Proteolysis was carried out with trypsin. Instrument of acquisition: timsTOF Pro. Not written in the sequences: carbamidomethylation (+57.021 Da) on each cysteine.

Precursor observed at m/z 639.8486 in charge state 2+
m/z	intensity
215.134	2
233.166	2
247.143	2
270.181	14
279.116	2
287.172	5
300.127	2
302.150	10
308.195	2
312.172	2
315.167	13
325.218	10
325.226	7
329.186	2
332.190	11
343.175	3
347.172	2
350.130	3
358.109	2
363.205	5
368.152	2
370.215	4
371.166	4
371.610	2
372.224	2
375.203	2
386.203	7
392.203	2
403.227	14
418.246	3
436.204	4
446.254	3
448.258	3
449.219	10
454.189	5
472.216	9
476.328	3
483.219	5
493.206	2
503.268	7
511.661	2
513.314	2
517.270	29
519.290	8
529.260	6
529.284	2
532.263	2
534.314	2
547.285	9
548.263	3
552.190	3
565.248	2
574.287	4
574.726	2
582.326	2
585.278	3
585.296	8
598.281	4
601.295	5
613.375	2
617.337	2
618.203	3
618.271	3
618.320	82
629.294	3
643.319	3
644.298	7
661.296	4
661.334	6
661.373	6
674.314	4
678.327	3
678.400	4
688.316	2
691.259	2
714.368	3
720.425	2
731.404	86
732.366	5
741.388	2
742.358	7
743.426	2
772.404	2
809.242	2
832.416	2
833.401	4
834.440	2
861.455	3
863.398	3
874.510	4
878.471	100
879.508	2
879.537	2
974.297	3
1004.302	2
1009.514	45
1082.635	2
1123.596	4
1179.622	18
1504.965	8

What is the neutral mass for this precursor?
1277.683 Da, obtained as 2 × (m/z − 1.00728).

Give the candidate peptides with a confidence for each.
{"VGLMFITNANAK": "secure"}

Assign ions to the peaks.
878.471: y8, 731.404: y7, 618.320: y6, 1009.514: y9, 517.270: y5, 1179.622: y11, 270.181: b3, 403.227: y4, 315.167: y3-NH3, 332.190: y3, 449.219: internal GLMF, 386.203: y4-NH3, 661.373: b6, 601.295: y6-NH3, 371.166: internal NANA, 714.368: y7-NH3, 392.203: internal LMF, 279.116: internal MF

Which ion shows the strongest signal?
At m/z 878.471 the ion is y8, which denotes the last 8 residues (FITNANAK), charge 1+.